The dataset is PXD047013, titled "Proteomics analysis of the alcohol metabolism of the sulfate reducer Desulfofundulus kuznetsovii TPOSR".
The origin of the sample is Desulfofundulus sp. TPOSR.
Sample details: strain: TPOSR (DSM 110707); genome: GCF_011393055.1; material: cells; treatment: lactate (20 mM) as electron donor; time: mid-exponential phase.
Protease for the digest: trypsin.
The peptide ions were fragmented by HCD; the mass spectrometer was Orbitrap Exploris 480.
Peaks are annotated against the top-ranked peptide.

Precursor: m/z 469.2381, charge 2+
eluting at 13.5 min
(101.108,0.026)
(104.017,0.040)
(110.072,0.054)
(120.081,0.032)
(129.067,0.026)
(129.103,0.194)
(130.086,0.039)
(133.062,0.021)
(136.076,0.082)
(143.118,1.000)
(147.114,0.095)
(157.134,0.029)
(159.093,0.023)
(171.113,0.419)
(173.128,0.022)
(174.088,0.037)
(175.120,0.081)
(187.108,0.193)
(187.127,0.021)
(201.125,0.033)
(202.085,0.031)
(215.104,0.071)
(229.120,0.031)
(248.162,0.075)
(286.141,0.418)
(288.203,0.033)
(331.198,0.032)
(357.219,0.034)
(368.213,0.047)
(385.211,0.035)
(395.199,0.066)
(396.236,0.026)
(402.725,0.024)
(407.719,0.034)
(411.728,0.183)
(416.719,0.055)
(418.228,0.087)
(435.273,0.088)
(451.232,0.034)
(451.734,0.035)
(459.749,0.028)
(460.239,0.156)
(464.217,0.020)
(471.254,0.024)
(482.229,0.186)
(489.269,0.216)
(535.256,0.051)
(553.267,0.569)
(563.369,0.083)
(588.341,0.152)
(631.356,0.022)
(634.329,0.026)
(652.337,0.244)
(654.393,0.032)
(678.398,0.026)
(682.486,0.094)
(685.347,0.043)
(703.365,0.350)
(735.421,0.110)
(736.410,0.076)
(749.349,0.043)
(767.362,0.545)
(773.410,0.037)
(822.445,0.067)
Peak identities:
ion	m/z
y1	147.114
y2	248.162
y3	395.199
y4	482.229
y5	553.267
y6	652.337
y7	767.362
b2	171.113
b3	286.141
b4	385.211
y1-H2O	129.103
y1-NH3	130.086
y3-CH4SO	331.198
y4-CH4SO	418.228
y4-H2O	464.217
y5-CH4SO	489.269
y5-H2O	535.256
y6-CH4SO	588.341
y6-H2O	634.329
y7-CH4SO	703.365
y7-H2O	749.349
a2	143.118
internal DV-CO	187.108
internal LD-CO	201.125
internal DV	215.104
internal LD	229.120
imm(K)	101.108
ID: GLDVASM(+15.99)TK
Match confidence: very high, 99%
Could also be: nothing close
Modifications: oxidation on M7; Theoretical neutral mass: 936.4586 Da; Mass error: +3.2 ppm; Intensity explained: 73%; Backbone bonds with an ion: 7 of 8; Source protein: Large ribosomal subunit protein uL10 (rplJ, A0A1M6LZF4); Location: 31-39; Precursor neutral mass: 936.462 Da; Order not shown by the fragments: G1-L2
Another precursor seems to contribute: NSGDKFLR [z=2] - y1 175.120, b2 202.085, y2 288.203, y3 435.273, y4 563.369, y5 678.398, y6 735.421, y7 822.445